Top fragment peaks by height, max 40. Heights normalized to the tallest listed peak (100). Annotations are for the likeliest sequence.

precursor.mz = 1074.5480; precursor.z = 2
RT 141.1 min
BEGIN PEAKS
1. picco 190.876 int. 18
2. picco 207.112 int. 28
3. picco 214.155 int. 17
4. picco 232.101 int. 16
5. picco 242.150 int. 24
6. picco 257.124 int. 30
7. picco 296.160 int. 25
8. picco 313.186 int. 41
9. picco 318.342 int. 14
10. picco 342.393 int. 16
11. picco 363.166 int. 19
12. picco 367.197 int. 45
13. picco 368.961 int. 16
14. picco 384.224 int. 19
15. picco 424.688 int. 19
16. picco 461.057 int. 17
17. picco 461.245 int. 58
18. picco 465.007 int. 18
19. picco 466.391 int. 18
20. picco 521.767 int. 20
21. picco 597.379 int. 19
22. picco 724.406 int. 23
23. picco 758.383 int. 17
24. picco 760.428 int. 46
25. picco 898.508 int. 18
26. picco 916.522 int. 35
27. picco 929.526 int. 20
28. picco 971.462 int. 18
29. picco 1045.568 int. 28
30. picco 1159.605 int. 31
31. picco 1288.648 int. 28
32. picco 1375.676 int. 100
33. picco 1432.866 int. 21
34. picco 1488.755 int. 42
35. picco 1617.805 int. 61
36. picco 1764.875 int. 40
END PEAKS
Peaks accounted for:
1375.676	y13
1617.805	y15
461.245	y4
760.428	y7
367.197	b4-NH3
1488.755	y14
313.186	b3
1764.875	y16
916.522	y9
1159.605	y11
1288.648	y12
1045.568	y10
296.160	b3-NH3
242.150	b2
384.224	b4
898.508	y9-H2O
214.155	a2
Peptide candidates:
1. QLAAFELSENEGVSLVSAQR 99%
Formula: C92H150N26O33
Monoisotopic mass: 2147.0859 Da
Error: -2.1 ppm
Share of listed intensity explained: 64%
Bond coverage: 12 of 19
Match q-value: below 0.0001
Source protein: Glycosyl transferase (CT0919, Q8KDX5)
Protein positions: 106-125
Organism: Chlorobaculum tepidum
Neutral mass: 2147.081 Da
Order not fixed by the main ion series: Q1-L2, G12-V13, S14-V16, S17-R20

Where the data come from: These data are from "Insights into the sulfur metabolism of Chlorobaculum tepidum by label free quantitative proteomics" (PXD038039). Biological source: Chlorobaculum tepidum TLS. Sample conditions: material: whole cell lysate; time: 20 hours post incubation. Proteolytic enzyme: trypsin. The experiment used HCD for fragmentation.